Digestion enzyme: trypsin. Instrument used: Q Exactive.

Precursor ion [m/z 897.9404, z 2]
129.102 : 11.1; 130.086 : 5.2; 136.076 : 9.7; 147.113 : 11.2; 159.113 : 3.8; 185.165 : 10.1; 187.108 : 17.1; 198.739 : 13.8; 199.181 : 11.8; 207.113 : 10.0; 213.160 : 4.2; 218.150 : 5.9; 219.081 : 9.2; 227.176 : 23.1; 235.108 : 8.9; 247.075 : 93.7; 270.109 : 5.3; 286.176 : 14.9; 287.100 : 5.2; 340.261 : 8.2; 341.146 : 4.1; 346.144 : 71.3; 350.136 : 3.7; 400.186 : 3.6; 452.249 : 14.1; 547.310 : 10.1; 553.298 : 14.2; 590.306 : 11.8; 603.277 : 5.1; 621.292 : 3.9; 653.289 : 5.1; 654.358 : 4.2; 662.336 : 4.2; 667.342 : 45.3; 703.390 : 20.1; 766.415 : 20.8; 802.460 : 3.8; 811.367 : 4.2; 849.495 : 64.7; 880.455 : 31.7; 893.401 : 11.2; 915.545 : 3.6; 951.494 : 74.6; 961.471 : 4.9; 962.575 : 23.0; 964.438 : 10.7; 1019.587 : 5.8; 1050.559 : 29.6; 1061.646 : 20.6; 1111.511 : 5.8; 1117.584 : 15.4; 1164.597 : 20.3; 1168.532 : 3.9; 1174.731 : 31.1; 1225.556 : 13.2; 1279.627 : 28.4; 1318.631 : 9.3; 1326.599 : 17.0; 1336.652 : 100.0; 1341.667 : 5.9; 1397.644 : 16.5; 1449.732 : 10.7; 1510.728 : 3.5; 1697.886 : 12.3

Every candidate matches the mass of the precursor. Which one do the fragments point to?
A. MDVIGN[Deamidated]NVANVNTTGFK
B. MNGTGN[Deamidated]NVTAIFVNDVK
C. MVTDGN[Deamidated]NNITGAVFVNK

A, MDVIGN[Deamidated]NVANVNTTGFK. Matches (b and y ions) = 14 for A, 1 for B and 1 for C.

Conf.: 0.98
Peak annotations:
129.102 y1-H2O
130.086 y1-NH3
147.113 y1
185.165 internal VI-CO
213.160 internal VI
219.081 a2
247.075 b2
287.100 internal GN[Deamidated]N
346.144 b3
400.186 internal IGN[Deamidated]N
452.249 y4
553.298 y5
667.342 y6
766.415 y7
880.455 y8
951.494 y9
1050.559 y10
1111.511 b11-NH3
1164.597 y11
1225.556 b12-NH3
1279.627 y12
1318.631 y13-H2O
1326.599 b13-NH3
1336.652 y13
1449.732 y14